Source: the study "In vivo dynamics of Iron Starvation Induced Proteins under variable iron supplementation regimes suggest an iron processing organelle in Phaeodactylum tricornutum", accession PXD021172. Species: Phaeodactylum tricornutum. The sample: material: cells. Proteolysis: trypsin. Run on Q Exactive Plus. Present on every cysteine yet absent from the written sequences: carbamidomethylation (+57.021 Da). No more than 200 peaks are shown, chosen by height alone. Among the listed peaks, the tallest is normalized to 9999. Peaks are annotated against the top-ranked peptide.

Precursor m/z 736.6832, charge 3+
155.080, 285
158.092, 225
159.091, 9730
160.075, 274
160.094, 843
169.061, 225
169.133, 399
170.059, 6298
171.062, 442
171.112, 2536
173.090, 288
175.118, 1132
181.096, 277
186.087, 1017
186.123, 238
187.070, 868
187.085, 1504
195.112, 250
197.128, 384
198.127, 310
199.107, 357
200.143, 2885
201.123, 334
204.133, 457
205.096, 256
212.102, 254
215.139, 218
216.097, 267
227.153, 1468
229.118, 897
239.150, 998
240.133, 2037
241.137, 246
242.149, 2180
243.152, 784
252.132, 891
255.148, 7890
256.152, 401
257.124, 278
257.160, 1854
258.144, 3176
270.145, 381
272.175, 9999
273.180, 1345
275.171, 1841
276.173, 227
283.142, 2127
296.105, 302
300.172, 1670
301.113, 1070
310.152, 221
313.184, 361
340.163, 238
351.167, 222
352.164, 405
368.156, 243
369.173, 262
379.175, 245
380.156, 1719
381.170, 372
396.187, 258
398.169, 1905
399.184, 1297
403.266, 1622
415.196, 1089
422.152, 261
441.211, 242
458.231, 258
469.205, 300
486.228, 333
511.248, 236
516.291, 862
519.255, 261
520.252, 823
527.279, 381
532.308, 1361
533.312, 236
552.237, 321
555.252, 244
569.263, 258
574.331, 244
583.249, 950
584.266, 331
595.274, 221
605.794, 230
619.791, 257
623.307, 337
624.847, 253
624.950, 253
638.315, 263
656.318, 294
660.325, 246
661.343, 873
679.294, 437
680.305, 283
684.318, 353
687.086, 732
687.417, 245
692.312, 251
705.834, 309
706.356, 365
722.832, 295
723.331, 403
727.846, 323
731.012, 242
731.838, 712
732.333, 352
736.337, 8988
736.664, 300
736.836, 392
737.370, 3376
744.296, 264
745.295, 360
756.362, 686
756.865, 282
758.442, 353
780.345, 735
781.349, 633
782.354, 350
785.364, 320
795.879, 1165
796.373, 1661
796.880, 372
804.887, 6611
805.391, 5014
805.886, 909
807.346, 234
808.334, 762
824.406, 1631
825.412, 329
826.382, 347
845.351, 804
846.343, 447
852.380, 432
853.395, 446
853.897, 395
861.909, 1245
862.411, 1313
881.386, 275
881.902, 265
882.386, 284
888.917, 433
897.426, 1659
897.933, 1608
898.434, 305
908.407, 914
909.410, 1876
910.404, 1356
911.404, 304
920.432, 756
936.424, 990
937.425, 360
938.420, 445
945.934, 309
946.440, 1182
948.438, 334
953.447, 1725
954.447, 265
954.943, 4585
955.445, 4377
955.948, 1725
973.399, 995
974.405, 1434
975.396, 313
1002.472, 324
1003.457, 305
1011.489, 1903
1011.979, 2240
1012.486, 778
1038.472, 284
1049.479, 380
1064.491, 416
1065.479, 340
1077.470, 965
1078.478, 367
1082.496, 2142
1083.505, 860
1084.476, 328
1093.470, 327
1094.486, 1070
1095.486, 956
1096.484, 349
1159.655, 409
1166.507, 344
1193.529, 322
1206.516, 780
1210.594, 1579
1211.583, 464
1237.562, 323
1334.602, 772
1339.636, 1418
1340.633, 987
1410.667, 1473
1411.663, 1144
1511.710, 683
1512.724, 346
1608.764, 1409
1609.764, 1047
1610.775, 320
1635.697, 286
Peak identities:
mz,ion
275.17,y2
403.27,y3
532.31,y4
661.34,y5
824.41,y6
953.45,y7
1082.50,y8
1210.59,y9
605.79,y9 2+
1339.64,y10
1410.67,y11
705.83,y11 2+
1511.71,y12
756.36,y12 2+
1608.76,y13
804.89,y13 2+
861.91,y14 2+
897.43,y15 2+
954.94,y16 2+
1011.49,y17 2+
300.17,b2
415.20,b3
486.23,b4
257.16,y2-H2O
258.14,y2-NH3
936.42,y7-NH3
1064.49,y8-H2O
1065.48,y8-NH3
795.88,y13-H2O 2+
796.37,y13-NH3 2+
853.40,y14-NH3 2+
888.92,y15-NH3 2+
945.93,y16-H2O 2+
946.44,y16-NH3 2+
1002.47,y17-H2O 2+
583.25,b5-NH3
852.38,b8-NH3
1237.56,b11-H2O
619.79,b11-NH3 2+
684.32,b12-NH3 2+
272.18,a2
731.01,prec-NH3 3+
155.08,internal-TA-H2O
158.09,internal-AN-CO
171.11,internal-PT-CO
173.09,internal-TA
181.10,internal-PT-H2O
186.09,internal-AN
187.07,internal-DA
199.11,internal-PT
201.12,internal-LD-CO
212.10,internal-NP
229.12,internal-LD
252.13,internal-PTA-H2O
270.15,internal-PTA
301.11,internal-DAN
399.18,internal-PTAE
422.15,internal-EEY
527.28,internal-PTAEK
656.32,internal-PTAEKE
159.09,imm. W
160.09,imm. W iso1
273.18,a2 iso1
276.17,y2 iso1
533.31,y4 iso1
756.87,y12 2+ iso1
796.88,y13-NH3 2+ iso1
805.39,y13 2+ iso1
805.89,y13 2+ iso2
825.41,y6 iso1
853.90,y14-NH3 2+ iso1
862.41,y14 2+ iso1
897.93,y15 2+ iso1
898.43,y15 2+ iso2
937.43,y7-NH3 iso1
954.45,y7 iso1
955.45,y16 2+ iso1
955.95,y16 2+ iso2
1083.51,y8 iso1
1340.63,y10 iso1
1411.66,y11 iso1
1512.72,y12 iso1
1609.76,y13 iso1
1610.78,y13 iso2
Putative IDs:
  WLDANPTAEKEEYEEKQK: very likely
Modified residues: none
Formula: C97H146N24O35
Precursor mass error: -4.7 ppm
Matched intensity: 55%
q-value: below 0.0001
Protein match: Protein heat shock protein Hsp70 (HSP70A, B7FQ84)
Location: 582-599
Observed mass: 2207.028 Da
Order taken from the database: Q17-K18